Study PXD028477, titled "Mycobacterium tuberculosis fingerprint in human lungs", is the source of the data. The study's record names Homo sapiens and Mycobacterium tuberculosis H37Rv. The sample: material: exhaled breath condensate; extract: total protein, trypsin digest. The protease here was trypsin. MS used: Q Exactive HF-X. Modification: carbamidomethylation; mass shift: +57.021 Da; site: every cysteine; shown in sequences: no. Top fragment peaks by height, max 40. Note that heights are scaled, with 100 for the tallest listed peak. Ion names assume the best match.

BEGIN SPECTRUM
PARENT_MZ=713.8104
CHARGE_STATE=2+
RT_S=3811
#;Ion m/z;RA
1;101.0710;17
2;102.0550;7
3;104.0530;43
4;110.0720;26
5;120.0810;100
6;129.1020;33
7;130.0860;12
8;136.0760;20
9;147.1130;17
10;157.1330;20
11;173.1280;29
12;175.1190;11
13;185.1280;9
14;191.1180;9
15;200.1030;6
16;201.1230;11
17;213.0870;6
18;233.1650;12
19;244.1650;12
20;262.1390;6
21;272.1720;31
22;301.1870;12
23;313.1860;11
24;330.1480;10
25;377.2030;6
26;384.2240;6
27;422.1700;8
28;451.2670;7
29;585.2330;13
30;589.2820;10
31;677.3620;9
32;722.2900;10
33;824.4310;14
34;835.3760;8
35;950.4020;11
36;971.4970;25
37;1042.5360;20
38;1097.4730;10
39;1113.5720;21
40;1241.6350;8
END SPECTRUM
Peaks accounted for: {"147.1130": "y_1 +K", "262.1390": "y_2 +D", "422.1700": "y_3 +C", "585.2330": "y_4 +Y", "722.2900": "y_5 +H", "835.3760": "y_6 +L", "950.4020": "y_7 +D", "1097.4730": "y_8 +F", "330.1480": "b_3 +(+27.99)-LGM", "129.1020": "y_1-H2O", "130.0860": "y_1-NH3", "104.0530": "immonium M", "110.0720": "immonium H", "120.0810": "immonium F", "136.0760": "immonium Y"}
Ranking:
  (+27.99)-LGMFDLHYCDK - probable
PTMs: formylation on the N-terminus | Calculated monoisotopic mass: 1425.6057 Da | Precursor error: +0.4 ppm | Taxon: Bos taurus | Neutral mass: 1425.606 Da | Order taken from the database: L1-M3